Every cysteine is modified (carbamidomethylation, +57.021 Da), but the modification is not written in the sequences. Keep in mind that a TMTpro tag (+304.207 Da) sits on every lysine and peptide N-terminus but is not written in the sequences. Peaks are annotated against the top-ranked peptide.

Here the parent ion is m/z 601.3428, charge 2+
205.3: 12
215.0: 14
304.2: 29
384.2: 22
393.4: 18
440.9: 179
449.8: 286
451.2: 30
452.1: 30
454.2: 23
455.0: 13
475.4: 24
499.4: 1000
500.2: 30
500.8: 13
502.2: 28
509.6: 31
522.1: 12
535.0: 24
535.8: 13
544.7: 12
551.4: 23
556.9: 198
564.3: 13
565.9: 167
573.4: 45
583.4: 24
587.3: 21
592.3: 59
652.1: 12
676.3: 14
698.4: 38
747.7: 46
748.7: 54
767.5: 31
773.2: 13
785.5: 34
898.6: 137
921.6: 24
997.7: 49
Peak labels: y3+ (304.2); b2+ (551.4); b3+ (698.4); b4+ (785.5); b5+ (898.6); b6+ (997.7); b4-H2O+ (767.5); precursor-H2O++ (592.3)
Rank 1: FVFSLVDA - 0.90
Modifications: only the fixed ones
Calculated monoisotopic mass: 1200.6715 Da
Intensity explained: 14%
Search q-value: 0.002
Protein: Malate dehydrogenase, mitochondrial (Mdh2, P08249)
Organism: Mus musculus
Order not shown by the fragments: F1-V2, D7-A8

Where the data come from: Sample species: Mus musculus. Recorded for this sample: material: retina; mixed conditions: nine mouse strains at 4, 12 and 18 months, both sexes, plus pooled carrier channel. The sample was digested using trypsin. Instrument and fragmentation method: Orbitrap Eclipse, CID. Fragment tolerance: 0.5 m/z.